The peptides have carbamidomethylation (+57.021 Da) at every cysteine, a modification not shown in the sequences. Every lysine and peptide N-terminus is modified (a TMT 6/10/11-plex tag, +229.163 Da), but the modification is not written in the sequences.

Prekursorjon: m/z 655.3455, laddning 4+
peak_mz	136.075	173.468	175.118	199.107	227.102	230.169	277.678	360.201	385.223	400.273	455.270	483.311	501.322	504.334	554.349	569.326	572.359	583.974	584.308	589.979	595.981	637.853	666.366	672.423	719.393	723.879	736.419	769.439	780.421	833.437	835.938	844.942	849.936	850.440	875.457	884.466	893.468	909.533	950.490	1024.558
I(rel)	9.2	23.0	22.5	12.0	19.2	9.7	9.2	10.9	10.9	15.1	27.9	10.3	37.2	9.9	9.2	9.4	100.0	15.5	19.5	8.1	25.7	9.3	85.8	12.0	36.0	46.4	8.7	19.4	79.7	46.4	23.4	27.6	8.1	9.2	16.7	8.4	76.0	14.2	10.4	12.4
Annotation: y1 = 175.118, y5 = 909.533, y5(2+) = 455.270, y6 = 1024.558, y7(2+) = 569.326, y8(2+) = 637.853, y9(2+) = 666.366, y10(2+) = 723.879, y11(2+) = 780.421, y12(2+) = 844.942, y13(2+) = 893.468, y13(3+) = 595.981, y14(2+) = 950.490, b2 = 400.273, b3 = 501.322, b4 = 572.359, b5 = 719.393, b6 = 833.437, y12-18(2+) = 835.938, y13-18(2+) = 884.466, b3-18 = 483.311, b4-18 = 554.349, b6-64 = 769.439, int(PE-28) = 199.107, int(PE) = 227.102, imm(Y) = 136.075, cleaved tag = 230.169
Shortlist:
1. AVTAM(+15.99)NPELDGHIDVYKDR [0.99]
Elemental formula: C108[13C]8H186N28[15N]2O36S; Explained intensity: 83%; Cleavages seen: 14 of 18; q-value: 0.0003; Protein match: peptidylprolyl isomerase (CTHT_0030680, G0S447); Organism: Chaetomium thermophilum; Order taken from the database: A1-V2, V15-D18

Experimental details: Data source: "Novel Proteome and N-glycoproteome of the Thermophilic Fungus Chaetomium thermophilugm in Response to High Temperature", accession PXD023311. The sample comes from Thermochaetoides thermophila. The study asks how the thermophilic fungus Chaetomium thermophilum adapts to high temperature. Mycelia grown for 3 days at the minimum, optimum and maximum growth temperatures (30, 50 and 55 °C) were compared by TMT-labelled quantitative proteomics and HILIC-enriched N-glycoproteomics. Recorded for this sample: strain: CGMCC 3.17990; material: mycelium; medium: CCM medium; time: 3 days growth; temperature: 30, 50 and 55 °C mixed in one TMT set; fraction: 12. Digestion of the proteins employed trypsin. Spectra were recorded on Q Exactive Plus using HCD fragmentation.